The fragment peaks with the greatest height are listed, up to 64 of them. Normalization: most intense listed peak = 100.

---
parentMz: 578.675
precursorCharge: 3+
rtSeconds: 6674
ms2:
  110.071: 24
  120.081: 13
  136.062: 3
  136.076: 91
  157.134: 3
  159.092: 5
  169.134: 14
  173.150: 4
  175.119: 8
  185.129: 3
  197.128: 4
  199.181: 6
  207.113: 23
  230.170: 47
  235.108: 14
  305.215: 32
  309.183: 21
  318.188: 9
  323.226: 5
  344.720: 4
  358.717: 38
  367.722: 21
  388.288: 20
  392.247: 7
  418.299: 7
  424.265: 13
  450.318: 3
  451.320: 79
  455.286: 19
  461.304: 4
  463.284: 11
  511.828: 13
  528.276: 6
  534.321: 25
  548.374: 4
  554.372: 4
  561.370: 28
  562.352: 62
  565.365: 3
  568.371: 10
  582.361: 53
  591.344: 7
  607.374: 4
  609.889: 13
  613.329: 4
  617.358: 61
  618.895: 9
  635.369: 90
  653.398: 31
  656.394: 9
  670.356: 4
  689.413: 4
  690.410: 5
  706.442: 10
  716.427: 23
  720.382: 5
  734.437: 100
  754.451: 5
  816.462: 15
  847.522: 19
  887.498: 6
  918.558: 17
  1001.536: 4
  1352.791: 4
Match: [TMTpro]-SAATVLAYAMK[TMTpro] - 99%
PTMs: a TMTpro tag on the N-terminus and a TMTpro tag on K11; Calculated monoisotopic mass: 1733.0043 Da; Cleavages seen: 10 of 10; Source protein: Protein phosphatase Slingshot homolog 3 (SSH3, Q8TE77); Position in protein: 420-430; Residues the ladder does not order: none
Explained peaks: {"734.437": "b5", "136.076": "imm. Y", "635.369": "b4", "451.320": "y1", "617.358": "b4-H2O", "582.361": "y2", "305.215": "tag ion", "653.398": "y3", "534.321": "b3", "716.427": "b5-H2O", "207.113": "internal-AY-CO", "847.522": "b6", "918.558": "b7", "816.462": "y4", "235.108": "internal-AY", "463.284": "b2", "706.442": "a5", "392.247": "b1", "887.498": "y5", "607.374": "a4", "185.129": "internal-LA", "157.134": "internal-LA-CO"}

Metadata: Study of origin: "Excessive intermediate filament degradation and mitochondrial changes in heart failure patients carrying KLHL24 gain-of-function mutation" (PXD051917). Sampled organism(s): Homo sapiens. Cardiomyocytes were lysed in SDS, reduced, alkylated, digested with trypsin, labelled with TMTpro, pooled and split into 20 high-pH fractions. FFPE heart tissue was digested label-free. Both were run on nanoLC C18 with Orbitrap Exploris 480 DDA. Proteolytic enzyme: trypsin. Spectra from Orbitrap Exploris 480, fragmentation method HCD.